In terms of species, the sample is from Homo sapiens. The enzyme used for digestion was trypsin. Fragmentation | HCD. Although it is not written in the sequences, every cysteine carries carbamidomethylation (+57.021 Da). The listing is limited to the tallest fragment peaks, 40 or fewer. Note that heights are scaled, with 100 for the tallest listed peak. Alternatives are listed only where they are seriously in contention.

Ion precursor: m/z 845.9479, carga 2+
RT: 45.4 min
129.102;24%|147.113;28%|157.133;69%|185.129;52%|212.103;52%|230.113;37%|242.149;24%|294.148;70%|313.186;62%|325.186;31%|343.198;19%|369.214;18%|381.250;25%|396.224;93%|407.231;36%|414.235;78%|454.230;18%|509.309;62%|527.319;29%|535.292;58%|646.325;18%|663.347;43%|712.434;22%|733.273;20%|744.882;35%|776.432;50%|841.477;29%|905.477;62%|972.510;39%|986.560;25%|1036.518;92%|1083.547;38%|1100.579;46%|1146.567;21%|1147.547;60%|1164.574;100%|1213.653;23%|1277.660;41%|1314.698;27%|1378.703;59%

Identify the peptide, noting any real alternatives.
AIQTLQMELQQIM[+15.9949]K, probability 99%

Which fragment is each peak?
1164.574  y9
396.224  b4-H2O
1036.518  y8
414.235  b4
294.148  y2
157.133  a2
509.309  b5-H2O
905.477  y7
313.186  b3
1147.547  y9-NH3
1378.703  y11
535.292  y4
185.129  b2
212.103  internal QT-H2O
776.432  y6
1100.579  y9-CH4SO
663.347  y5
1277.660  y10
230.113  internal QT
407.231  y3
744.882  y12-H2O 2+
325.186  internal IQT-H2O
527.319  b5
841.477  y7-CH4SO
147.113  y1
129.102  y1-H2O
242.149  internal IQ
712.434  y6-CH4SO
1146.567  y9-H2O
343.198  internal IQT
646.325  y5-NH3

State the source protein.
Glutamine--fructose-6-phosphate aminotransferase [isomerizing] 2 (GFPT2, O94808), residues 306 to 319.